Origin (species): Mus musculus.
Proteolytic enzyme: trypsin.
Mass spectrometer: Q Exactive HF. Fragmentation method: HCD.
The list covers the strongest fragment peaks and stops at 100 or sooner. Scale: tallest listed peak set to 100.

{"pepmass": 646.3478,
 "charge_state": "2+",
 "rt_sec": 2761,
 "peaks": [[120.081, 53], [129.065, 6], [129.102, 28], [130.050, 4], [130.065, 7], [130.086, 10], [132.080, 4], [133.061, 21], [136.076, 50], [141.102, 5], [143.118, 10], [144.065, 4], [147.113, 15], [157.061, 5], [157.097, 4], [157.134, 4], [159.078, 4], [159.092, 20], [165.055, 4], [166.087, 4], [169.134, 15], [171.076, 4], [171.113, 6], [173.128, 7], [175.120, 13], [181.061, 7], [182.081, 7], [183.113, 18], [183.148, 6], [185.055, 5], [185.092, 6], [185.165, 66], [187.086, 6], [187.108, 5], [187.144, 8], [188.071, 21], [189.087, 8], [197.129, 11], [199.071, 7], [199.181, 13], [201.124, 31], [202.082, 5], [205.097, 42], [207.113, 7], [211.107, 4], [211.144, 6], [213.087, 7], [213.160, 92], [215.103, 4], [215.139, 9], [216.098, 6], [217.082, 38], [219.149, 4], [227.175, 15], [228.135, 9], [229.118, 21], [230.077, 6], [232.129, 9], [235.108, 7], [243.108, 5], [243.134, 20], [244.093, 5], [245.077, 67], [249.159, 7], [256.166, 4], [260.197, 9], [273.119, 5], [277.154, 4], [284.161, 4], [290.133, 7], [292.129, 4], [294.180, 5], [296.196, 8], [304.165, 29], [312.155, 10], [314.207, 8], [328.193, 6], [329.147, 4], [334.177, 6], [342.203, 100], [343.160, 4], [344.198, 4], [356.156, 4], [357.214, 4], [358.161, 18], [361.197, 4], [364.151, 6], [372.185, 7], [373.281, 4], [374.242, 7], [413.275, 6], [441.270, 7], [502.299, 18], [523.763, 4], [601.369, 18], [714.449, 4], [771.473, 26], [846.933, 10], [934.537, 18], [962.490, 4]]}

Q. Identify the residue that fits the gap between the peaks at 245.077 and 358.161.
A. They sit 113.084 apart, and that matches leucine or isoleucine (L/I) (residue mass 113.084).

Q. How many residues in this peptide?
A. The peptide is 12 residues long.

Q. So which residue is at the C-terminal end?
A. Lysine (K)

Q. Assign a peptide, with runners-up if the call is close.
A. DELYGIVGANLK
Posterior probability: 99%

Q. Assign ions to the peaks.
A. 147.113 y1; 260.197 y2; 374.242 y3; 502.299 y5; 601.369 y6; 714.449 y7; 771.473 y8; 934.537 y9; 245.077 b2; 358.161 b3; 129.102 y1-H2O; 130.086 y1-NH3; 357.214 y3-NH3; 217.082 a2; 228.135 VGA internal; 243.108 GAN internal; 334.177 LYG internal; 136.076 Imm-Y

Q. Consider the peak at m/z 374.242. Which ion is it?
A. m/z 374.242 = y3; the last 3 residues (NLK), charge 1+.

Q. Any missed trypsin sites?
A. The peptide contains none.

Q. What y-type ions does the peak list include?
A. y1, y2, y3, y5, y6, y7, y8 and y9.